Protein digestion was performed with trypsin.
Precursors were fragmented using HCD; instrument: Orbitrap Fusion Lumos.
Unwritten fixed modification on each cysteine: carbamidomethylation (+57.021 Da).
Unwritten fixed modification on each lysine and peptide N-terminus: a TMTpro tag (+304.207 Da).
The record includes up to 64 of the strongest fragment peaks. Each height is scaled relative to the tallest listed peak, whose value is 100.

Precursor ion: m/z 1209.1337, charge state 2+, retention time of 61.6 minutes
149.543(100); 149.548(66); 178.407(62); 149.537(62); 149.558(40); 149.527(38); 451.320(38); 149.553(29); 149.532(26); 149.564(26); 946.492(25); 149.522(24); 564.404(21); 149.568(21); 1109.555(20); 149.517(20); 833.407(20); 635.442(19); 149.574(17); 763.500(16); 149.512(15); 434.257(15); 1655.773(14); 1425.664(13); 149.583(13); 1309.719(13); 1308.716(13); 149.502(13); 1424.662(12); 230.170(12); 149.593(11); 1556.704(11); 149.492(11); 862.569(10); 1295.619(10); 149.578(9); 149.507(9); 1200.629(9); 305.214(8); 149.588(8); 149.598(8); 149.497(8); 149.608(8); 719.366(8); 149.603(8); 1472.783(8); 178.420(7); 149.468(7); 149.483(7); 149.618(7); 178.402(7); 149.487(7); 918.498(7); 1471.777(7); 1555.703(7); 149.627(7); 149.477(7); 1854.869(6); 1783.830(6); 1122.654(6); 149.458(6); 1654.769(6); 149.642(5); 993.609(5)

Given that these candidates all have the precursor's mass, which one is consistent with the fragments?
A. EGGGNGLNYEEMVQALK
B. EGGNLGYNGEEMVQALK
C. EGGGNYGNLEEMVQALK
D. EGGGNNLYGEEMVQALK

D - EGGGNNLYGEEMVQALK. Matched b and y fragment ions: 13 for A, 14 for B, 13 for C and 18 for D.

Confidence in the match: confident, 99%
Fragment matches:
451.32: y1+
946.49: b7+
564.40: y2+
1109.56: b8+
833.41: b6+
635.44: y3+
763.50: y4+
434.26: b1+
1425.66: b11+ 13C
1309.72: y9+ 13C
1308.72: y9+
1424.66: b11+
1556.70: b12+ 13C
862.57: y5+
1295.62: b10+
1200.63: parent-NH3++
305.21: tag ion
719.37: b5+
1472.78: y10+ 13C
918.50: a7+
1471.78: y10+
1555.70: b12+
1122.65: y7+
1654.77: b13+
993.61: y6+